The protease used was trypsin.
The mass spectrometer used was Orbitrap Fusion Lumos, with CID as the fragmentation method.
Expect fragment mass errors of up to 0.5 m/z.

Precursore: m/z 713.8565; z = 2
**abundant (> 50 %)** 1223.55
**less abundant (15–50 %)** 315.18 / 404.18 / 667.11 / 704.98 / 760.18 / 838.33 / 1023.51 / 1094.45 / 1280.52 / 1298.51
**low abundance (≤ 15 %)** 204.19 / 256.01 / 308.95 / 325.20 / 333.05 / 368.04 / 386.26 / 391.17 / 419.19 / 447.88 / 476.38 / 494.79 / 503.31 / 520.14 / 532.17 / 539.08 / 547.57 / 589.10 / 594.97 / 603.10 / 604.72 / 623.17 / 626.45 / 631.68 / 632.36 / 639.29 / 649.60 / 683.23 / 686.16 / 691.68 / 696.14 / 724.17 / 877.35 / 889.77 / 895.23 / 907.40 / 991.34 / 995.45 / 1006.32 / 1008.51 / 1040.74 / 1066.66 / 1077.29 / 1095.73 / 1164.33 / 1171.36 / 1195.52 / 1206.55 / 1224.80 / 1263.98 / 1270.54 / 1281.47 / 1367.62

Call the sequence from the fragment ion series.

Precursor m/z 713.8565 at 2+ works out to 1425.698 Da neutral mass.

Starting from water plus a proton (19.018), the y series reads from the C-terminus:
y2 204.19: +185.17 = a gap that fits A + N, or G + K/Q (order open)
y3 333.05: +128.86 = E
y4 404.18: +71.13 = A
y5 532.17: +127.99 = K/Q
y6 589.10: +56.93 = G
y8 760.18: +171.08 = a gap that fits G + N (order open)
y9 907.40: +147.22 = F
y10 1008.51: +101.11 = T
y11 1171.36: +162.85 = Y
y12 1270.54: +99.18 = V
What is left from the last y ion to MH+: 156.17 = R

b ladder, read from the N-terminal end, beginning with a proton (1.007):
b2 256.01: +255.00 = a gap that fits R + V (order open)
b3 419.19: +163.18 = Y
b4 520.14: +100.95 = T
b5 667.11: +146.97 = F
b6 724.17: +57.06 = G
b7 838.33: +114.16 = N
b8 895.23: +56.90 = G
b9 1023.51: +128.28 = K/Q
b10 1094.45: +70.94 = A
b11 1223.55: +129.10 = E
b12 1280.52: +56.97 = G
Last b -> MH+ - H2O (whole peptide): 128.18 = K/Q

So the match is RVYTFGNGQAEGK, and its mass works out to 1425.700 Da. The mass differences alone cannot distinguish K from Q.

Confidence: 99%
What each peak is: y2 204.19; b2 256.01; y3-H2O 315.18; y3 333.05; y4-H2O 386.26; a3 391.17; y4 404.18; b3 419.19; b4-NH3 503.31; b4 520.14; y5 532.17; y6 589.10; a5 639.29; b5 667.11; y7-NH3 686.16; precursor-H2O^2+ 704.98; b6 724.17; y8 760.18; b7 838.33; b8-H2O 877.35; b8 895.23; y9 907.40; y10-NH3 991.34; a9 995.45; b9-NH3 1006.32; y10 1008.51; b9 1023.51; b10-NH3 1077.29; b10 1094.45; y11 1171.36; a11 1195.52; b11-NH3 1206.55; b11 1223.55; y12 1270.54; b12 1280.52; b12 isotope 1281.47